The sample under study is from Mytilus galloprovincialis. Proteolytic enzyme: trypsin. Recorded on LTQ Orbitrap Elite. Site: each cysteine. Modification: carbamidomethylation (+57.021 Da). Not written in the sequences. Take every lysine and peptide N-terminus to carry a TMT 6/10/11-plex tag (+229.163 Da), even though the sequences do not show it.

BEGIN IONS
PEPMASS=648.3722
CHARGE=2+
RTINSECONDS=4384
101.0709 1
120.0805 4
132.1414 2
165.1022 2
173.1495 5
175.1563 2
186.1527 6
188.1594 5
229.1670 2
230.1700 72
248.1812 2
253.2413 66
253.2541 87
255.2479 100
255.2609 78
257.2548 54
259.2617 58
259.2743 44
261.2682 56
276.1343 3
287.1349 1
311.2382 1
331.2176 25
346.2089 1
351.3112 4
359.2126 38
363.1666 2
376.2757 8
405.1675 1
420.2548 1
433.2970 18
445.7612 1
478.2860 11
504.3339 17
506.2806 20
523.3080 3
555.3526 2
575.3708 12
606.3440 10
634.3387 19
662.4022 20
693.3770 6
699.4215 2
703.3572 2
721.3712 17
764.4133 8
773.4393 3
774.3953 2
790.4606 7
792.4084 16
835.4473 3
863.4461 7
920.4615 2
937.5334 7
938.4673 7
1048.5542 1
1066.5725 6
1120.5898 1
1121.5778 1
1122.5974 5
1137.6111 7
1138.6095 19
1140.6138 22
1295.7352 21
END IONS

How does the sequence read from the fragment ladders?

From precursor m/z 648.3722 and charge 2+, the neutral mass comes to 1294.730 Da.

Stepping through the y ions from the C-terminus, beginning from water plus a proton (19.018):
y1 376.2757: +357.2579 = K(+229.16)
y2 433.2970: +57.0213 = G
y3 504.3339: +71.0369 = A
y4 575.3708: +71.0369 = A
y5 662.4022: +87.0314 = S
y6 790.4606: +128.0584 = Q
y7 937.5334: +147.0728 = F
Difference between MH+ and the last y ion: 358.20 = E with the terminal +229.16

Series: b; read from: N-terminus; start: a proton (1.007):
b1 359.2126: +358.2053 = E with the terminal +229.16
b2 506.2806: +147.0680 = F
b3 634.3387: +128.0581 = Q
b4 721.3712: +87.0325 = S
b5 792.4084: +71.0372 = A
b6 863.4461: +71.0377 = A
b7 920.4615: +57.0154 = G
Last b -> MH+ - H2O (whole peptide): 357.27 = K(+229.16)

Assigned peptide EFQSAAGK, theoretical mass 1294.729 Da.

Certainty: 99%
Peak identities: 376.28 y(1); 433.30 y(2); 504.33 y(3); 575.37 y(4); 662.40 y(5); 790.46 y(6); 937.53 y(7); 359.21 b(1); 506.28 b(2); 634.34 b(3); 721.37 b(4); 792.41 b(5); 863.45 b(6); 920.46 b(7); 773.44 y(6)-NH3; 703.36 b(4)-H2O; 774.40 b(5)-H2O; 331.22 a(1); 478.29 a(2); 606.34 a(3); 693.38 a(4); 764.41 a(5); 835.45 a(6); 1295.74 p; 287.13 internal QSA; 363.17 internal FQS; 101.07 imm(Q); 120.08 imm(F); 230.17 whole tag